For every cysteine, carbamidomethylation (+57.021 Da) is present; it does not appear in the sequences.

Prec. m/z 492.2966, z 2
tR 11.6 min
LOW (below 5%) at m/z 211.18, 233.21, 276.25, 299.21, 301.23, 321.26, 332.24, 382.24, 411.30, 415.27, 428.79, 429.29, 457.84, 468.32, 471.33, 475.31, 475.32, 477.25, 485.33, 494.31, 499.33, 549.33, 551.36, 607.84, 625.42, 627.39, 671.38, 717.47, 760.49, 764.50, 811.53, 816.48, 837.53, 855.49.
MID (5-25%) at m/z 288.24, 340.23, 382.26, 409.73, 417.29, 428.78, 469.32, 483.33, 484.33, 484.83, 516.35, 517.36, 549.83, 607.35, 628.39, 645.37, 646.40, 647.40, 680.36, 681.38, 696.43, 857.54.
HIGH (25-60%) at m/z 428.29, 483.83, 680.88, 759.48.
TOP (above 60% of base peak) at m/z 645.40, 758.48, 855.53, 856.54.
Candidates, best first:
- KPIEVELR (confident)
Calculated monoisotopic mass: 982.5811 Da; Cleavages seen: 6 of 7; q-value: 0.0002; Species: Saccharomyces cerevisiae; Termini: one end was not made by the enzyme
Fragment ions: y2 (288.24), b3-H2O (321.26), y3 (417.29), y7²⁺ (428.29), b4 (468.32), precursor-H2O²⁺ (483.33), y4-NH3 (499.33), y4 (516.35), b5-H2O (549.33), y5-H2O (627.39), y5-NH3 (628.39), y5 (645.40), y5 M+1 (646.40), b6 (696.43), y6 (758.48), y6 M+1 (759.48), y7-H2O (837.53), y7 (855.53), y7 M+1 (856.54)

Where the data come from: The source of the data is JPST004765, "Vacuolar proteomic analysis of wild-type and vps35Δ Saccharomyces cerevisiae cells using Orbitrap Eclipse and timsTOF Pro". Material from Saccharomyces cerevisiae was analysed. Sample details: strain: BY4741; material: isolated vacuoles; genotype: wild type; time: stationary phase. Digestion enzyme: trypsin. Fragments were measured at unit resolution, so match them within 0.5 m/z.